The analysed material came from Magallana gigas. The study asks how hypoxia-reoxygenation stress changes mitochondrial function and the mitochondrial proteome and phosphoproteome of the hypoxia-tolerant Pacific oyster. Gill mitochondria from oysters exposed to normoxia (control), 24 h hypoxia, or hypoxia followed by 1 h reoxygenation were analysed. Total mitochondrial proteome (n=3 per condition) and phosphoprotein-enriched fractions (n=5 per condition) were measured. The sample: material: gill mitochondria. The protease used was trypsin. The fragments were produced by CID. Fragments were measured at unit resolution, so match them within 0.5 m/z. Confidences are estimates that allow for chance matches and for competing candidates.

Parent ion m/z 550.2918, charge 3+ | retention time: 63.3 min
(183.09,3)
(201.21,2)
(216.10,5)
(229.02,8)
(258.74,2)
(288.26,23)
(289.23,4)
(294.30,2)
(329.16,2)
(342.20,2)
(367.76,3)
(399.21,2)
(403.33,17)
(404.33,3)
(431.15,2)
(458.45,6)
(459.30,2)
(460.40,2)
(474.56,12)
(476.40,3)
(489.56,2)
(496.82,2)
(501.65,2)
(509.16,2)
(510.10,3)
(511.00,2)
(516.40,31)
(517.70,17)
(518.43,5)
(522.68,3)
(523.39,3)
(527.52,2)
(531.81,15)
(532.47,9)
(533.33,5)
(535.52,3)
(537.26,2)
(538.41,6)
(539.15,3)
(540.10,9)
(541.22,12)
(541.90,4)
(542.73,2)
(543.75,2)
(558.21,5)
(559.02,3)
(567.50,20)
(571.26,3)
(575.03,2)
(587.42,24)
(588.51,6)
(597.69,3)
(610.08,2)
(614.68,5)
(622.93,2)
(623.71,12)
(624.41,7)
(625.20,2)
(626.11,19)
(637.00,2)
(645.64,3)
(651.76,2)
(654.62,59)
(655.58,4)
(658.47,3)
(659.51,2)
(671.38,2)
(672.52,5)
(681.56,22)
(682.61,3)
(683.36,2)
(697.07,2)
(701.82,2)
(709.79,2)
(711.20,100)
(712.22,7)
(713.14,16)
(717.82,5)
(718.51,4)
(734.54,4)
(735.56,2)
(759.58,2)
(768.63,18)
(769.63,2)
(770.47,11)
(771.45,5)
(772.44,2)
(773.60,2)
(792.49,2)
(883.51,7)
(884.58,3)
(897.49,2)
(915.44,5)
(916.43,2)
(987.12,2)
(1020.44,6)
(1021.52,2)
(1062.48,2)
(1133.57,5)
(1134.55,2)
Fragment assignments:
  201.21 a(2)+
  258.74 y(4)++
  288.26 y(2)+
  342.20 b(3)+
  403.33 y(3)+
  404.33 y(3)+ isotope
  458.45 b(9)++
  474.56 y(13)+++
  516.40 y(4)+
  531.81 b(10)++
  540.10 y(9)++
  567.50 b(11)++
  571.26 b(6)+
  587.42 y(5)+
  588.51 y(5)+ isotope
  623.71 b(12)++
  626.11 y(11)++
  654.62 y(12)++
  658.47 b(7)+
  681.56 b(13)++
  711.20 y(13)++
  734.54 y(6)+
  735.56 y(6)+ isotope
  768.63 y(14)++
  915.44 b(9)+
  916.43 b(9)+ isotope
  1062.48 b(10)+
  1133.57 b(11)+
  1134.55 b(11)+ isotope
Ranked matches:
1. LDLGGDSKEFALDIR (prob. 99%)
Mods: none
Elemental formula: C72H117N19O25
Calculated monoisotopic mass: 1647.8468 Da
Precursor mass error: +4.1 ppm
Share of listed intensity explained: 62%
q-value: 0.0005
Order taken from the database: G5-D6, K8-E9, I14-R15